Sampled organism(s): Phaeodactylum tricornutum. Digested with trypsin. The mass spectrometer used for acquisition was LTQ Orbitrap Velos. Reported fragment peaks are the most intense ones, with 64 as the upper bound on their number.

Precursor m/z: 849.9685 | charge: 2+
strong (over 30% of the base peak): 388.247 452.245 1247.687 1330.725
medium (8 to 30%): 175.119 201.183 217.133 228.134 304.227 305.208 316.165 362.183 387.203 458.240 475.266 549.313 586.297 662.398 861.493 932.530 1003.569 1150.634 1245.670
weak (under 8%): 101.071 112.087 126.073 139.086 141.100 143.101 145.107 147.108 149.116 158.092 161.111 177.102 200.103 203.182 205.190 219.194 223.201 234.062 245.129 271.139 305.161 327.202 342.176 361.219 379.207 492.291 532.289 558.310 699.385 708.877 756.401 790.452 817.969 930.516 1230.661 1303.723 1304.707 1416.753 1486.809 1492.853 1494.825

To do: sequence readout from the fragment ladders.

The uncharged mass of the precursor at m/z 849.9685 (2+) is 1697.922 Da.

y fragments, read from the C-terminus, starting with one water and one proton (19.018):
y1 175.119: +156.101 = R
y3 379.207: +204.088 = a gap, perhaps F + G
y4 492.291: +113.084 = L/I
y5 549.313: +57.022 = G
y6 662.398: +113.085 = L/I
y7 790.452: +128.054 = Q
y8 861.493: +71.041 = A
y9 932.530: +71.037 = A
y10 1003.569: +71.039 = A
y12 1247.687: +244.118 = a gap, perhaps F + P, or L/I + M
From: last y ion; to: whole peptide (MH+); difference: 451.24 = M(+15.99) with the terminal +304.21

b-ion series, N-terminus onward, starting at 1.007 (a proton):
b1 452.245: +451.238 = M(+15.99) with the terminal +304.21
b(n) 1150.634: +698.389 = residues not identified by this step

Putting the steps together: (itraq8)-M(ox)<244.118>AAAQLGL<204.088>R. This is not a full sequence. L is written for L/I.

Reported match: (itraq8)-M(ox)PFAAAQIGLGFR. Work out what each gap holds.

244.118 Da is PF, whose residues add up to 244.121.
204.088 Da is GF, whose residues add up to 204.090.
Total: 1697.923 Da calculated, 1697.922 Da from the precursor.

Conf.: confident
Interpreted peaks: 101.071 imm(Q), 112.087 imm(R-NH3), 158.092 y1-NH3, 175.119 y1, 200.103 int(AQ), 217.133 int(PF-CO), 228.134 int(GLG), 245.129 int(PF), 271.139 int(AAQ), 305.161 y2-NH3, 316.165 int(PFA), 342.176 int(AAAQ), 362.183 y3-NH3, 379.207 y3, 387.203 int(PFAA), 452.245 b1, 458.240 int(PFAAA), 475.266 y4-NH3, 492.291 y4, 532.289 y5-NH3, 549.313 y5, 586.297 int(PFAAAQ), 662.398 y6, 790.452 y7, 817.969 precursor-CH4SO++, 861.493 y8, 932.530 y9, 1003.569 y10, 1150.634 b8, 1230.661 y12-NH3, 1247.687 y12